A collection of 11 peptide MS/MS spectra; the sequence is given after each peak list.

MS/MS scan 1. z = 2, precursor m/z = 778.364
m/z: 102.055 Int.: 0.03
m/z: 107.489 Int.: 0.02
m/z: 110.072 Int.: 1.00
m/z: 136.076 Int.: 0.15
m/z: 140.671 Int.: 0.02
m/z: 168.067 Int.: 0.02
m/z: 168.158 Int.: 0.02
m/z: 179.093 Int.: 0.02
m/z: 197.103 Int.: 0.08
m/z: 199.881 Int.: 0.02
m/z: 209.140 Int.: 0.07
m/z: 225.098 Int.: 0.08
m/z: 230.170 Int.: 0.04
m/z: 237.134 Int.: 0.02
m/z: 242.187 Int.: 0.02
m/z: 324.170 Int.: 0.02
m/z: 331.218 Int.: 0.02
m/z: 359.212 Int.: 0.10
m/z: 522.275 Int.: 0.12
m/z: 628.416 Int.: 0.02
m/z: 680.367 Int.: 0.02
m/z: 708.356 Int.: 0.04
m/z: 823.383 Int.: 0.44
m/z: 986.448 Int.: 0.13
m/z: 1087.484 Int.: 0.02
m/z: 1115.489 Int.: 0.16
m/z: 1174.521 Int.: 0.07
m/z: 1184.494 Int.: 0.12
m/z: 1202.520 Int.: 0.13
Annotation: b1 +[TMT6plex]-E = 359.21; b2 +Y = 522.28; b3 +W = 708.36; b4 +D = 823.38; b5 +Y = 986.45; b6 +E = 1115.49; b7 +S = 1202.52; a1 = 331.22; a3 = 680.37; a7 = 1174.52; internal SH-CO = 197.10; internal HV-CO = 209.14; internal SH = 225.10; internal HV = 237.13; immonium E = 102.06; immonium H = 110.07; immonium Y = 136.08; cleaved tag = 230.17
Peptide candidates:
- [TMT6plex]-EYWDYESHVV	secure, 98%
Formula: C70[13C]4H99N14[15N]O22

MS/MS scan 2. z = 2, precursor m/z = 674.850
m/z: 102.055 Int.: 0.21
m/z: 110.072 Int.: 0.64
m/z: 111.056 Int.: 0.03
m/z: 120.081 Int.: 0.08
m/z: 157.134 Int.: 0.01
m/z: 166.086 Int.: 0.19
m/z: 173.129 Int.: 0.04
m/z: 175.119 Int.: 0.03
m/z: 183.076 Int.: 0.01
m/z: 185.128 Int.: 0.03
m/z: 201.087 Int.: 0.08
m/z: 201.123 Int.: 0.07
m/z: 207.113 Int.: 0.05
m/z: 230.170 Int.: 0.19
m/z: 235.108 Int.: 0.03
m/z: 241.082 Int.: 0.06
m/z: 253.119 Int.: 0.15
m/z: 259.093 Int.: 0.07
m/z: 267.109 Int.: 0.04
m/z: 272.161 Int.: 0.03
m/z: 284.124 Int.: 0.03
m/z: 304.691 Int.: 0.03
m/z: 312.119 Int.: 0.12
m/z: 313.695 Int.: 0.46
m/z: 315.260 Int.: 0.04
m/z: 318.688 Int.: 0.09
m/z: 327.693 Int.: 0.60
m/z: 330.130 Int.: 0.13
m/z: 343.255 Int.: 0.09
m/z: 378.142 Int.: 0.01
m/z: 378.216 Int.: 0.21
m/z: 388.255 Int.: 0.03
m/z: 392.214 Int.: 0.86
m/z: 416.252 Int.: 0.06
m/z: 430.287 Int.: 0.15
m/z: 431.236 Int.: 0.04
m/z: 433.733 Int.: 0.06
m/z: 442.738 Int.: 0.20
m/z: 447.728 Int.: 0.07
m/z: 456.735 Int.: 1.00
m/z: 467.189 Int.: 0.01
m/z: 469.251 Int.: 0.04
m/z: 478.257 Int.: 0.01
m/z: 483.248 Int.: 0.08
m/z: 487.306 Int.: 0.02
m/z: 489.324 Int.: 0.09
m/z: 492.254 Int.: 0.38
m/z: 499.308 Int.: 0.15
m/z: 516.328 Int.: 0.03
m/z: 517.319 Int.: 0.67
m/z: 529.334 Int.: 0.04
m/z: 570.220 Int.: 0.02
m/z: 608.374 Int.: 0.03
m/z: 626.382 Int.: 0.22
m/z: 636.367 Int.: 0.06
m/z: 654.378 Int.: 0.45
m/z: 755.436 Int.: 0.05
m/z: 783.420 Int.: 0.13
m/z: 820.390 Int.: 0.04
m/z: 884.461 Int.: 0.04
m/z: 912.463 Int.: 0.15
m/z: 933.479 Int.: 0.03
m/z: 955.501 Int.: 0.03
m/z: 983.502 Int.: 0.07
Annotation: y1 +F = 166.09; y2 +S = 253.12; b1 +[TMT6plex]-L = 343.26; b2 +S = 430.29; b3 +S = 517.32; b4 +H = 654.38; b5 +E = 783.42; b5^2+ = 392.21; b6 +E = 912.46; b6^2+ = 456.74; b7 +A = 983.50; b7^2+ = 492.25; y2-H2O = 235.11; b3-H2O = 499.31; b4-H2O = 636.37; b6-H2O^2+ = 447.73; b7-H2O^2+ = 483.25; a1 = 315.26; a3 = 489.32; a4 = 626.38; a7 = 955.50; internal AL-CO = 157.13; internal LS-CO = 173.13; internal EA-H2O = 183.08; internal AL = 185.13; internal EA = 201.09; internal LS = 201.12; internal EE-H2O = 241.08; internal EE = 259.09; internal HE = 267.11; internal ALS = 272.16; internal EEA-H2O = 312.12; internal EEA = 330.13; internal HEEA = 467.19; immonium E = 102.06; immonium H = 110.07; immonium F = 120.08; cleaved tag = 230.17
Peptide candidates:
- [TMT6plex]-LSSHEEALSF	secure, 99%
Formula: C57[13C]4H94N13[15N]O20; Species: Homo sapiens

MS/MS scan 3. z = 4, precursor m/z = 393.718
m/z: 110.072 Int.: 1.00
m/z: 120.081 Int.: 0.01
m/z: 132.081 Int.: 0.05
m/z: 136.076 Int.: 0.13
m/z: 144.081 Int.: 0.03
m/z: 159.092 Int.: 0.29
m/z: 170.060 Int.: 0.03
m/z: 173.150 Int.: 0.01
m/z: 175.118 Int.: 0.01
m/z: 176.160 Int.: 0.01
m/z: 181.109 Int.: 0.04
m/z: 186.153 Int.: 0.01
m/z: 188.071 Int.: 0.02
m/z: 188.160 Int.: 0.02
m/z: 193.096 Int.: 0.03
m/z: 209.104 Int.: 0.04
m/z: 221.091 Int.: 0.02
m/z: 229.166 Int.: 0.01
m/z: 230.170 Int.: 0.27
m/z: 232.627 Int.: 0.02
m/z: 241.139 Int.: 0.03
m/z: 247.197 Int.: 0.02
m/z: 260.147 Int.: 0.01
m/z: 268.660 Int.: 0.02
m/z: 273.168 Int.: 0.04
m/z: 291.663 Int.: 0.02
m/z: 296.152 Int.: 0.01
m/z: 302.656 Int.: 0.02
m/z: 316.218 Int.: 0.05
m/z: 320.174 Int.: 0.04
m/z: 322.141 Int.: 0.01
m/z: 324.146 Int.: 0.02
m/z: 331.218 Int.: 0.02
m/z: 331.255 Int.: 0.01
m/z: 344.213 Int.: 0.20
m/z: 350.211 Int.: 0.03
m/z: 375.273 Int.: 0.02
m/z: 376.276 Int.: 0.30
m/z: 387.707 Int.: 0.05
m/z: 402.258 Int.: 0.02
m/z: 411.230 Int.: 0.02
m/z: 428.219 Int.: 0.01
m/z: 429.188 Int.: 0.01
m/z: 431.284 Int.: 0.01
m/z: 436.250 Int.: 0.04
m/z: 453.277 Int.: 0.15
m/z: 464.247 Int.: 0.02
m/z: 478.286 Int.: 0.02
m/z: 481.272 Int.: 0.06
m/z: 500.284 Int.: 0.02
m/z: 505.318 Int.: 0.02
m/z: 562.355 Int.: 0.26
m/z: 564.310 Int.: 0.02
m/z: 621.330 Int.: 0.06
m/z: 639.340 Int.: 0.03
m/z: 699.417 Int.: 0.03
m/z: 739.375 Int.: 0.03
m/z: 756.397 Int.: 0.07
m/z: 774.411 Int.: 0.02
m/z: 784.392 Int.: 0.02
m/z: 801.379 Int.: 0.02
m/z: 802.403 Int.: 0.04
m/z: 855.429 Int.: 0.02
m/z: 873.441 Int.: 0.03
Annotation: y1 +K[TMT6plex] = 376.28; y2 +W = 562.36; y3 +H = 699.42; y3^2+ = 350.21; b1 +[TMT6plex]-N = 344.21; b2 +H = 481.27; b2^2+ = 241.14; b3^2+ +T = 291.66; b4 +G = 639.34; b4^2+ = 320.17; b5 +Y = 802.40; b6 +A = 873.44; y2-NH3^2+ = 273.17; b2-NH3 = 464.25; b2-NH3^2+ = 232.63; b3-H2O = 564.31; b4-H2O = 621.33; b5-H2O = 784.39; b6-H2O = 855.43; b6-H2O^2+ = 428.22; a1 = 316.22; a2 = 453.28; a5 = 774.41; internal AH-CO = 181.11; internal GY-CO = 193.10; internal AH = 209.10; internal GY = 221.09; internal HW-CO = 296.15; internal TGY = 322.14; internal HW = 324.15; internal GYAH = 429.19; immonium H = 110.07; immonium Y = 136.08; immonium W = 159.09; cleaved tag = 230.17
Peptide candidates:
- [TMT6plex]-NHTGYAHWK[TMT6plex]	secure, 99%
Formula: C67[13C]8H108N18[15N]2O17; Species: Homo sapiens

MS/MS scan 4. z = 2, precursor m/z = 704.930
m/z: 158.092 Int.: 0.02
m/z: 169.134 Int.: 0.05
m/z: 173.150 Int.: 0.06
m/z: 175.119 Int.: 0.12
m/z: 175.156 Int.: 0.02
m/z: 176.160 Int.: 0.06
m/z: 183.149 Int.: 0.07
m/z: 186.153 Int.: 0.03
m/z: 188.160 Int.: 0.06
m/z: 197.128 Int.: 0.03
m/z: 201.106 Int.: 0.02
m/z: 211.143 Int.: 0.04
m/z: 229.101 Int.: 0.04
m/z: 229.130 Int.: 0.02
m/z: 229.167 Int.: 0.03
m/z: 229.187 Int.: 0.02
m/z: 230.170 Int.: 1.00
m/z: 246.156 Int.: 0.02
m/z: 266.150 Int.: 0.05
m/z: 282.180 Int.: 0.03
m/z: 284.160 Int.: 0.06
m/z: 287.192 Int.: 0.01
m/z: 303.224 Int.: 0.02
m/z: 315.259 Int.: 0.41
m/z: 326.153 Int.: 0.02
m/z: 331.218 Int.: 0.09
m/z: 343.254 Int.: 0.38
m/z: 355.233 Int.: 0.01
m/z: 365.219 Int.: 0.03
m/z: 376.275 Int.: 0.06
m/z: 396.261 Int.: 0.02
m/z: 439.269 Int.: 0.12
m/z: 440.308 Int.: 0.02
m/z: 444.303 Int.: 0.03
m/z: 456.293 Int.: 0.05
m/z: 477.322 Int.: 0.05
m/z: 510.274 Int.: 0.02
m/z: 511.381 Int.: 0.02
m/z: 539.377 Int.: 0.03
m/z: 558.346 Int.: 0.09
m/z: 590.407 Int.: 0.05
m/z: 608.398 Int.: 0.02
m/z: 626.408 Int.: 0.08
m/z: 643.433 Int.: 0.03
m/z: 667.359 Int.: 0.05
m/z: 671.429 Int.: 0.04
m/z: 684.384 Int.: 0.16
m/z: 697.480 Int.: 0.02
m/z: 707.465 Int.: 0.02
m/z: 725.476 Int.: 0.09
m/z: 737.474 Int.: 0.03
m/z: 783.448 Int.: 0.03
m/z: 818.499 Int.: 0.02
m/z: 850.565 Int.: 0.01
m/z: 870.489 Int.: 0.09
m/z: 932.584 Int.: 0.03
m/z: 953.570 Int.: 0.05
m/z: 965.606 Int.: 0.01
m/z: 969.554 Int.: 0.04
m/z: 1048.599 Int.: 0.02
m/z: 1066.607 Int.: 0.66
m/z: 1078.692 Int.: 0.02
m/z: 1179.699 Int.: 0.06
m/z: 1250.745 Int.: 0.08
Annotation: y1 +R = 175.12; y2 +A = 246.16; y4 +PI = 456.29; y6 +PM = 684.38; y7 +V = 783.45; y8 +S = 870.49; y9 +V = 969.55; y10 +P = 1066.61; b1 +[TMT6plex]-L = 343.25; b2 +P = 440.31; b3 +V = 539.38; b4 +S = 626.41; b5 +V = 725.48; b7 +PM = 953.57; y1-NH3 = 158.09; y2-NH3 = 229.13; y4-NH3 = 439.27; y6-NH3 = 667.36; y10-H2O = 1048.60; b4-H2O = 608.40; b5-H2O = 707.47; a1 = 315.26; a3 = 511.38; a5 = 697.48; internal PV-CO = 169.13; internal PI-CO = 183.15; internal PV = 197.13; internal PM-CO = 201.11; internal PI = 211.14; internal PM = 229.10; internal PVS-H2O = 266.15; internal PIA = 282.18; internal PVS = 284.16; internal PMP = 326.15; internal PMPIA = 510.27; cleaved tag = 230.17
Peptide candidates:
- [TMT6plex]-LPVSVPMPIAR	secure, 99%
Formula: C62[13C]4H114N15[15N]O15S; Species: Homo sapiens

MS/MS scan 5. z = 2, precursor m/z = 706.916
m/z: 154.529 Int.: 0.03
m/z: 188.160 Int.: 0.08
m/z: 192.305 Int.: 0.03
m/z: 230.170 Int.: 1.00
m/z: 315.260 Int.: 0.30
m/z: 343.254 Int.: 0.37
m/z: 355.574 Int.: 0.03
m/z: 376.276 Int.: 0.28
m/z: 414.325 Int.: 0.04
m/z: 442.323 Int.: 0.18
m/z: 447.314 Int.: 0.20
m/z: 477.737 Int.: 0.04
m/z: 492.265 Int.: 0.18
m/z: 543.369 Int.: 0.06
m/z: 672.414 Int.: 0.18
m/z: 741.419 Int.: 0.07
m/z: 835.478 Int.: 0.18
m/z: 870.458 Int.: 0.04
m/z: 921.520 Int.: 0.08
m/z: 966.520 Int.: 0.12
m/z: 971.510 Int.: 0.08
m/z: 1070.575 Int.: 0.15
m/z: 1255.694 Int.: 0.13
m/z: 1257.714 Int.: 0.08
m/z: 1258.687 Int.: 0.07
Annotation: y1 +K[TMT6plex] = 376.28; y2 +A = 447.31; y4 +YM = 741.42; y5 +E = 870.46; y6 +T = 971.51; y7 +V = 1070.58; b1 +[TMT6plex]-I = 343.25; b2 +V = 442.32; b3 +T = 543.37; b4 +E = 672.41; b5 +Y = 835.48; b6 +M = 966.52; a1 = 315.26; a2 = 414.33; cleaved tag = 230.17
Peptide candidates:
- [TMT6plex]-IVTEYMAK[TMT6plex]	secure, 99%
Formula: C59[13C]8H111N11[15N]2O17S; Species: Homo sapiens

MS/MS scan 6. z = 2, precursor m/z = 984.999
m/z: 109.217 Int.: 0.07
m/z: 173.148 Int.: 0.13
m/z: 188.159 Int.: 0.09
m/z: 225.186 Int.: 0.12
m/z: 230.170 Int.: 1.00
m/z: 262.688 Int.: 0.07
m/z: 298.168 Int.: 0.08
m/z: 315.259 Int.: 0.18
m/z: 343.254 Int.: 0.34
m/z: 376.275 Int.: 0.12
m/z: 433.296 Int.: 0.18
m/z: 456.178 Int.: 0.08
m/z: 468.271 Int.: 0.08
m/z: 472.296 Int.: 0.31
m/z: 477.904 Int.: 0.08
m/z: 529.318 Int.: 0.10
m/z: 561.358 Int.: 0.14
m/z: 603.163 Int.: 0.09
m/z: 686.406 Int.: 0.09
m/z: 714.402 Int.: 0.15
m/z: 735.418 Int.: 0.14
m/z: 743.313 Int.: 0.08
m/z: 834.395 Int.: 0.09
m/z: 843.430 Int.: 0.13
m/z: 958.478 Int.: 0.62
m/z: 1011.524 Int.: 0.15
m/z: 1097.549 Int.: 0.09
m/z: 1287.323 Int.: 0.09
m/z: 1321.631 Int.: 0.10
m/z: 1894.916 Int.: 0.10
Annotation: y1 +K[TMT6plex] = 376.28; y2 +G = 433.30; y4 +GA = 561.36; y6 +SS = 735.42; y8 +FE = 1011.52; b1 +[TMT6plex]-L = 343.25; b2 +E = 472.30; b3 +G = 529.32; b5 +GQ = 714.40; b6 +E = 843.43; b7 +D = 958.48; b10 +FES = 1321.63; a1 = 315.26; a5 = 686.41; cleaved tag = 230.17
Peptide candidates:
- [TMT6plex]-LEGGQEDFESSGAGK[TMT6plex]	secure, 99%
Formula: C78[13C]8H135N19[15N]2O31; Species: Homo sapiens

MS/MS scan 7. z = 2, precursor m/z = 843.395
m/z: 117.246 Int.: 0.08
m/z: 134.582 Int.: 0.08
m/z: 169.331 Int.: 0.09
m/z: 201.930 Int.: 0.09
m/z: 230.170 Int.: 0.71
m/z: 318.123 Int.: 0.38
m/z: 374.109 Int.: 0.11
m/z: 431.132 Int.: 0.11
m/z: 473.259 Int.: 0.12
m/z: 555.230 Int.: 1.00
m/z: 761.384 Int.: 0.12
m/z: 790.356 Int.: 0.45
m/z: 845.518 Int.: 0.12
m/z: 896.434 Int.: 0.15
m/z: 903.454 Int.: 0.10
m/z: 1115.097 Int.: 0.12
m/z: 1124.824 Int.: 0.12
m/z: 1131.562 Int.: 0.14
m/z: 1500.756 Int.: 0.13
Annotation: y4 = 555.23; y7 +LID = 896.43; b2 +[TMT6plex]-EN = 473.26; b5 +MAD = 790.36; b6 +L = 903.45; b8 +ID = 1131.56; y2-NH3 = 318.12; cleaved tag = 230.17
Peptide candidates:
- [TMT6plex]-ENMADLIDGYC[Carbamidomethyl]R	probable, 85%
Formula: C67[13C]4H113N18[15N]O24S2

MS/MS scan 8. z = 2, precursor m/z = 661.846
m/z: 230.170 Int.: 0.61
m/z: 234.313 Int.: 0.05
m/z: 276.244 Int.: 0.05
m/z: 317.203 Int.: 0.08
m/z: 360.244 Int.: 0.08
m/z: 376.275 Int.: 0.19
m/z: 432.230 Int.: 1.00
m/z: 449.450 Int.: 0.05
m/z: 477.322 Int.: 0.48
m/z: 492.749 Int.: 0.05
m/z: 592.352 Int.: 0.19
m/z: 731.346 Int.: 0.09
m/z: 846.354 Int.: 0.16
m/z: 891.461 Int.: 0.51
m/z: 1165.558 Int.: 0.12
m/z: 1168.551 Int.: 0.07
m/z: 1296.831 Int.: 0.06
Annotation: y1 +K[TMT6plex] = 376.28; y2 +T = 477.32; y3 +D = 592.35; y6 +PSD = 891.46; b1 +[TMT6plex]-S = 317.20; b2 +D = 432.23; b5 +PSD = 731.35; b6 +D = 846.35; cleaved tag = 230.17
Peptide candidates:
- [TMT6plex]-SDPSDDTK[TMT6plex]	secure, 99%
Formula: C49[13C]8H93N11[15N]2O22; Species: Homo sapiens

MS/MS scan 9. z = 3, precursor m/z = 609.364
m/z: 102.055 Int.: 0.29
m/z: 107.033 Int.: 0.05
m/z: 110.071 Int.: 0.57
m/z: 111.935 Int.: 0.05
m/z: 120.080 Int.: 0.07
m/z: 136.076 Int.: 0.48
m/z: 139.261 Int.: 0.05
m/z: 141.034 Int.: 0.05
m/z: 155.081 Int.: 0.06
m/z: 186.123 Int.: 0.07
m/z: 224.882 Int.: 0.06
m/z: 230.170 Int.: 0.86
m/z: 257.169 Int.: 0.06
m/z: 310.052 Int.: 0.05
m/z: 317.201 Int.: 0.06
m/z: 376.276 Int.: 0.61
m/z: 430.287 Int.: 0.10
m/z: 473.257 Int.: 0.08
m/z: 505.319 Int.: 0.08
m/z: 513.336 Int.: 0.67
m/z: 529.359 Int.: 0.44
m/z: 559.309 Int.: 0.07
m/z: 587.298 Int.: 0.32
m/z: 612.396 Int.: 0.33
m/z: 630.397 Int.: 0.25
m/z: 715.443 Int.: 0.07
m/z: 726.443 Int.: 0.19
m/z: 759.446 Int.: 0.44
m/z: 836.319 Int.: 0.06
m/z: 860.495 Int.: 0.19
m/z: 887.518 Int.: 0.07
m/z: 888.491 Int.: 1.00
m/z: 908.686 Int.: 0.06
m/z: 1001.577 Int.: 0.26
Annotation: y1 +K[TMT6plex] = 376.28; y2 +H = 513.34; y2^2+ = 257.17; y3 +V = 612.40; y4 +N = 726.44; b1 +[TMT6plex]-S = 317.20; b2 +L = 430.29; b3 +V = 529.36; b4 +T = 630.40; b5 +E = 759.45; b6 +E = 888.49; b7 +I = 1001.58; a6 = 860.50; immonium E = 102.06; immonium H = 110.07; cleaved tag = 230.17
Peptide candidates:
- [TMT6plex]-SLVTEEIVNVHK[TMT6plex]	secure, 99%
Formula: C76[13C]8H142N18[15N]2O24; Species: Homo sapiens

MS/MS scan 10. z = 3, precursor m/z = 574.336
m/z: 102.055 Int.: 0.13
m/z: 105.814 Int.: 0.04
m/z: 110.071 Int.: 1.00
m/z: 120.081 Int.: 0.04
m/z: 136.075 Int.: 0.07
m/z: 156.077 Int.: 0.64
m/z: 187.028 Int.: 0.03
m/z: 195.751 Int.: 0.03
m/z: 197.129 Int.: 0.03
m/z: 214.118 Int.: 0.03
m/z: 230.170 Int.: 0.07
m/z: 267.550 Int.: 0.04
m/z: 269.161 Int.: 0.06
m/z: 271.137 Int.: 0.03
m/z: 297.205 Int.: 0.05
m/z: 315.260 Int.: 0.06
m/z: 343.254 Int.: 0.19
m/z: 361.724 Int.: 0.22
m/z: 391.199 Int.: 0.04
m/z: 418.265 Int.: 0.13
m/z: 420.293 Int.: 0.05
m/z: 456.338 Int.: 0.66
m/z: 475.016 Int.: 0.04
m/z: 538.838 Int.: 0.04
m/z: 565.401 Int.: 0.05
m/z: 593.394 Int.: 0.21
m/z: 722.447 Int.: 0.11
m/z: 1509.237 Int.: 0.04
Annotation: y1 +H = 156.08; y2 +L = 269.16; b1 +[TMT6plex]-I = 343.25; b2 +L = 456.34; b3 +H = 593.39; b3^2+ = 297.21; b4 +E = 722.45; b4^2+ = 361.72; b5^2+ +I = 418.27; b8^2+ +ALG = 538.84; a1 = 315.26; a3 = 565.40; internal VN = 214.12; internal NYL = 391.20; immonium E = 102.06; immonium H = 110.07; immonium Y = 136.08; cleaved tag = 230.17
Peptide candidates:
- [TMT6plex]-ILHEIALGVNYLH	secure, 99%
Formula: C78[13C]4H130N19[15N]O20; Species: Homo sapiens

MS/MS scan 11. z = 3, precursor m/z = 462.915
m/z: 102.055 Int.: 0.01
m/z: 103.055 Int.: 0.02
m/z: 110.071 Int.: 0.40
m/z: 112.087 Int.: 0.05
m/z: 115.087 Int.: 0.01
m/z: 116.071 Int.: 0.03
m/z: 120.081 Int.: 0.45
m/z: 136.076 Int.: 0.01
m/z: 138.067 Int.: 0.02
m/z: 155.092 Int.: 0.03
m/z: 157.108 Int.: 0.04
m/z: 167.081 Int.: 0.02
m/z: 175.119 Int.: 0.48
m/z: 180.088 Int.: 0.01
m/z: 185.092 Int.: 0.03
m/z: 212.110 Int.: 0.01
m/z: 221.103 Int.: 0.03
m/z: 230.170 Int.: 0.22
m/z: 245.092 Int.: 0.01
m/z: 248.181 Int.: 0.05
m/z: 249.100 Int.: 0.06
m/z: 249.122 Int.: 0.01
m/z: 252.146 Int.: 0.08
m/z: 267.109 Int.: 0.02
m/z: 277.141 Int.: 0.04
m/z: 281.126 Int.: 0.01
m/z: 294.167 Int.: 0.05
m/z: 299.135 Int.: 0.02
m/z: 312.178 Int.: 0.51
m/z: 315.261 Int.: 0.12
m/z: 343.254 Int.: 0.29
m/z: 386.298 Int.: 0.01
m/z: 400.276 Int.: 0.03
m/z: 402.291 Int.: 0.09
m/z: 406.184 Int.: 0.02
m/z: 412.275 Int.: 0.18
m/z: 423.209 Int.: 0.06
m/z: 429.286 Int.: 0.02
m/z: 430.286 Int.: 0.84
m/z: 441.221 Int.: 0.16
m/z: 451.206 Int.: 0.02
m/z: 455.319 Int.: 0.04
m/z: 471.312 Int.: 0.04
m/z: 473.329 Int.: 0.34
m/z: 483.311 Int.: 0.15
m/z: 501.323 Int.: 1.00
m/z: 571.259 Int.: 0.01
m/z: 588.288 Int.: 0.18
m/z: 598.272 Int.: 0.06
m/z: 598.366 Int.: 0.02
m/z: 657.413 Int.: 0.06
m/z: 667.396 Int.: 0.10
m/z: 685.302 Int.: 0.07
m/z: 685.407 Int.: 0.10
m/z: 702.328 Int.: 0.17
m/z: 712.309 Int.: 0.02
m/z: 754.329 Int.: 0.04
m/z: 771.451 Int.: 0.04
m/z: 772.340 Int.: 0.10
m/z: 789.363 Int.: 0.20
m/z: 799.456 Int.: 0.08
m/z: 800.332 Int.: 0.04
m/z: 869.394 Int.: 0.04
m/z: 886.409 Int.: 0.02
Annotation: y1 +R = 175.12; y2 +H = 312.18; y3 +E = 441.22; y4 +F = 588.29; y5 +N = 702.33; y6 +S = 789.36; y7 +P = 886.41; b1 +[TMT6plex]-I = 343.25; b2 +S = 430.29; b3 +A = 501.32; b5 +PS = 685.41; b6 +N = 799.46; y1-H2O = 157.11; y2-H2O = 294.17; y3-H2O = 423.21; y3-H2O^2+ = 212.11; y4-NH3 = 571.26; y5-NH3 = 685.30; y6-NH3 = 772.34; y7-NH3 = 869.39; b2-H2O = 412.28; b3-H2O = 483.31; b5-H2O = 667.40; a1 = 315.26; a2 = 402.29; a3 = 473.33; a5 = 657.41; a6 = 771.45; internal PS-H2O = 167.08; internal PS = 185.09; internal EH-H2O = 249.10; internal EH = 267.11; internal PSN-H2O = 281.13; internal PSN = 299.14; internal PSNFEH = 712.31; immonium E = 102.06; immonium H = 110.07; immonium R-NH3 = 112.09; immonium F = 120.08; cleaved tag = 230.17
Peptide candidates:
- [TMT6plex]-ISAPSNFEHR	secure, 99%
Formula: C58[13C]4H96N17[15N]O18; Species: Homo sapiens

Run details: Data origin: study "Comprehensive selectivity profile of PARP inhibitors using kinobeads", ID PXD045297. Derived from Homo sapiens. The digesting enzyme was trypsin.